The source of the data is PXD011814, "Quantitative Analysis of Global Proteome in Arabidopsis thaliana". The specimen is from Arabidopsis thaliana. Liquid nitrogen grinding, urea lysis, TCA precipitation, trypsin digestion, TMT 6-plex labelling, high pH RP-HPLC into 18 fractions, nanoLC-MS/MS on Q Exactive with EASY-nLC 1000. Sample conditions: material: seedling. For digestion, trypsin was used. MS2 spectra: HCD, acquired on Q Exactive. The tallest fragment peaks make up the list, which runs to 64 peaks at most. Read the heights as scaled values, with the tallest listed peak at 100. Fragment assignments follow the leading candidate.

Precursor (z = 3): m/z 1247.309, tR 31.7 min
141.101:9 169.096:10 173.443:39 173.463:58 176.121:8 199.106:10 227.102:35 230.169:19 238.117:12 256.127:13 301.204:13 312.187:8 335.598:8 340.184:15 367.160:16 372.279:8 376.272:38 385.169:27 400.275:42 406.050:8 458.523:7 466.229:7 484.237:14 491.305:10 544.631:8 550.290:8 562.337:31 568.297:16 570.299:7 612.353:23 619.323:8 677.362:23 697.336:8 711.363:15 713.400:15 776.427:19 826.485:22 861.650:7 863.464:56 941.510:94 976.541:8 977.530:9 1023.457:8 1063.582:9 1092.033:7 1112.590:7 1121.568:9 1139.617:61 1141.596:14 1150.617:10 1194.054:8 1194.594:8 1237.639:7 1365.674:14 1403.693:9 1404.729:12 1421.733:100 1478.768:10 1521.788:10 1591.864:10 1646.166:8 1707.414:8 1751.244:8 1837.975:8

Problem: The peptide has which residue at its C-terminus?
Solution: That is lysine (K).

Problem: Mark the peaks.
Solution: 141.101 internal PA-CO, 169.096 internal PA, 199.106 internal PT, 227.102 internal PE, 230.169 whole tag, 238.117 internal PAS-H2O, 256.127 internal PAS, 301.204 b_1, 340.184 internal PEI, 372.279 a_2, 376.272 y_1, 385.169 internal EPAS, 400.275 b_2, 484.237 internal PASEV, 491.305 y_2, 562.337 y_3, 568.297 internal PEILD, 612.353 b_4, 619.323 y_10^2, 677.362 y_4, 697.336 internal PEILDE, 711.363 y_12^2, 713.400 b_5, 776.427 y_5, 826.485 b_6, 863.464 y_6, 941.510 b_7, 976.541 y_7, 1063.582 y_8, 1139.617 b_9, 1150.617 y_9, 1237.639 y_10, 1404.729 y_12-NH3, 1421.733 y_12, 1478.768 b_12, 1591.864 b_13

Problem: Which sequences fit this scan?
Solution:
#1 (tmt)-AVPDTLDPTPEILDEPASEVPSSSSISVDADK(tmt), probability 0.99

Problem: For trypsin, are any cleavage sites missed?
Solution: Zero.

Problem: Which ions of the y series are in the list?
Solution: y1, y2, y3, y4, y5, y6, y7, y8, y9, y10 and y12.

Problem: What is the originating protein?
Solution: Small ribosomal subunit protein uS10c (RPS10, Q9LK61), residues 57 to 88.

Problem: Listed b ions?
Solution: b1, b2, b4, b5, b6, b7, b9, b12 and b13.